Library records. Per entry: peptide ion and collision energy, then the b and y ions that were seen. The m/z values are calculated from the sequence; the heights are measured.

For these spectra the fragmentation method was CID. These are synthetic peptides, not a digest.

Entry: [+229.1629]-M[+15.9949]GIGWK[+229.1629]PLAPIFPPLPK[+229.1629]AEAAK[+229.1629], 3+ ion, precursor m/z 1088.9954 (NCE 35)
376.276	4	y1
518.350	8	y3
574.339	4	b6^2
586.874	24	y7^2
643.416	4	y8^2
647.393	8	y4
679.407	4	b8^2
691.942	8	y9^2
714.926	36	b9^2
740.469	100	y10^2
763.452	4	b10^2
814.003	24	y11^2
819.994	16	b11^2
893.528	84	b12^2
919.071	28	y13^2
942.055	8	b13^2
954.590	4	y14^2
1047.123	12	b15^2
1059.658	20	y16^2
1147.670	16	b6
1172.740	28	y7
1238.287	4	y17^2
1359.838	20	y19^2
1374.318	8	b19^2
1382.877	16	y9
1409.837	4	b20^2
1428.844	20	b9
1445.355	8	b21^2
1479.930	68	y10
1626.998	8	y11
1638.981	8	b11
1786.049	28	b12
1837.135	20	y13

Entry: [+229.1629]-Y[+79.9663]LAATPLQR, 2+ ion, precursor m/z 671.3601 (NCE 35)
303.178	7	y2
416.262	2	y3
473.200	19	b1
513.314	100	y4
586.284	15	b2
614.362	40	y5
657.321	24	b3
685.399	15	y6
728.358	54	b4
756.436	18	y7
829.406	33	b5
869.520	22	y8
926.459	1	b6
1039.543	15	b7
1167.601	18	b8

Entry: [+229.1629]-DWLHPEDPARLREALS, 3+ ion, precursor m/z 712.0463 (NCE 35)
345.197	7	b1
391.213	2	b4^2
458.272	2	y8^2
504.261	2	b6^2
506.799	100	y9^2
531.276	6	b2
561.775	6	b7^2
564.312	15	y10^2
575.315	2	y5
610.301	2	b8^2
628.833	1	y11^2
644.361	16	b3
645.819	9	b9^2
677.360	31	y12^2
688.399	5	y6
723.870	1	b10^2
745.889	4	y13^2
780.412	3	b11^2
781.419	23	b4
802.431	3	y14^2
878.472	1	b5
895.471	14	y15^2
958.502	1	b14^2
1007.515	9	b6
1012.590	7	y9
1122.542	41	b7

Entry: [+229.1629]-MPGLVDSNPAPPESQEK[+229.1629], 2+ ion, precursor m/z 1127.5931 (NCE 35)
361.211	6	b1
376.276	3	y1
505.318	2	y2
515.285	2	b3
628.369	6	b4
633.377	2	y3
720.409	9	y4
727.437	7	b5
842.464	30	b6
849.452	2	y5
929.496	5	b7
946.504	8	y6
947.491	21	y16^2
1043.557	100	y7
1114.594	2	y8
1140.592	4	b9
1211.629	65	b10
1308.682	2	b11
1325.690	4	y10
1412.722	24	y11
1527.749	7	y12
1534.777	2	b13
1626.817	2	y13
1878.911	2	b16
1893.976	8	y16

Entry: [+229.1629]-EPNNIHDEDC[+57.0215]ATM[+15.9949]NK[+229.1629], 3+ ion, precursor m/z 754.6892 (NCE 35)
359.213	5	b1
376.276	5	y1
467.751	6	b6^2
490.319	10	y2
525.264	16	b7^2
570.308	2	b3
589.786	14	b8^2
637.354	8	y3
647.299	35	b9^2
684.351	11	b4
727.314	25	b10^2
733.316	100	y10^2
738.402	10	y4
762.833	6	b11^2
797.435	23	b5
809.439	6	y5
813.357	7	b12^2
846.880	2	y12^2
886.875	5	b13^2
934.494	5	b6
943.896	8	b14^2
952.427	7	y14^2
969.469	9	y6
1049.521	2	b7
1084.496	4	y7
1213.539	3	y8
1293.591	2	b9
1328.566	4	y9
1465.625	1	y10

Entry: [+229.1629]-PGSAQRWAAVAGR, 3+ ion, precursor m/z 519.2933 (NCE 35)
175.119	16	y1
232.140	5	y2
303.178	20	y3
365.703	2	y7^2
384.244	11	b2
402.246	32	y4
413.740	82	b6^2
443.754	9	y8^2
471.276	32	b3
473.283	66	y5
506.780	34	b7^2
507.783	25	y9^2
542.314	45	b4
543.302	18	y10^2
544.320	57	y6
577.817	86	b9^2
586.818	11	y11^2
615.329	25	y12^2
627.351	100	b10^2
662.870	77	b11^2
670.372	30	b5
691.381	100	b12^2
730.399	86	y7

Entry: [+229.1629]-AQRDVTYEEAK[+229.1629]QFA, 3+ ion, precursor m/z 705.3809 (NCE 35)
237.123	3	y2
293.187	7	b3^2
301.207	5	b1
350.701	53	b4^2
365.182	2	y3
400.235	3	b5^2
429.266	12	b2
450.759	7	b6^2
526.285	2	y7^2
532.290	19	b7^2
585.367	5	b3
596.812	78	b8^2
607.816	3	y8^2
658.340	5	y9^2
661.333	100	b9^2
696.852	19	b10^2
700.394	7	b4
722.440	24	y4
793.477	40	y5
799.462	7	b5
843.438	5	y12^2
875.480	62	b11^2
900.510	7	b6
907.468	14	y13^2
922.520	34	y6
939.510	31	b12^2
1051.562	12	y7
1063.573	3	b7
1192.616	5	b8
1214.625	5	y8
1315.673	2	y9
1321.659	3	b9
1392.696	3	b10
1414.742	7	y10

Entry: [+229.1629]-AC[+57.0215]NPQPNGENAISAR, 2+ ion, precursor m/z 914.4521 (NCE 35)
301.207	5	b1
461.238	16	b2
575.281	47	b3
631.352	21	y6
672.334	5	b4
800.392	74	b5
817.416	11	y8
897.445	11	b6
1011.488	16	b7
1028.512	95	y10
1156.571	5	y11
1197.552	21	b9
1253.623	100	y12
1311.595	5	b10
1367.666	16	y13
1382.632	11	b11
1495.716	11	b12
1527.697	16	y14
1653.785	11	b14

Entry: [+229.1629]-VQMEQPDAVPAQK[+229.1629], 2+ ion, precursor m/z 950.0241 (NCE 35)
329.239	5	b1
376.276	7	y1
457.297	9	b2
504.334	6	y2
575.371	2	y3
588.338	7	b3
672.424	100	y4
717.380	26	b4
771.493	8	y5
842.530	36	y6
845.439	51	b5
942.492	1	b6
957.557	2	y7
1054.609	43	y8
1057.519	35	b7
1128.556	19	b8
1182.668	7	y9
1227.624	55	b9
1311.711	5	y10
1395.714	3	b11
1442.751	4	y11
1523.773	4	b12
1570.810	5	y12

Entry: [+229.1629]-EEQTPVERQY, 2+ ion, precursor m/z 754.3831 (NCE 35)
310.140	3	y2
359.213	28	b1
466.241	37	y3
488.255	43	b2
575.280	1	y9^2
595.283	8	y4
599.817	100	b8^2
616.314	43	b3
663.846	61	b9^2
694.352	5	y5
717.362	88	b4
791.405	73	y6
814.414	1	b5
892.452	28	y7
913.483	51	b6
1020.511	41	y8
1042.525	68	b7
1149.553	40	y9
1198.627	3	b8

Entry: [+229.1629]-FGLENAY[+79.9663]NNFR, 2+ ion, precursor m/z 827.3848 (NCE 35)
322.187	15	y2
377.239	48	b1
434.260	40	b2
436.230	8	y3
489.695	2	y7^2
547.344	51	b3
550.273	10	y4
676.387	100	b4
790.430	57	b5
793.303	22	y5
861.467	41	b6
864.340	29	y6
978.383	82	y7
1104.496	35	b7
1107.426	18	y8
1218.539	20	b8
1220.510	18	y9
1277.531	60	y10
1332.582	26	b9
1479.651	33	b10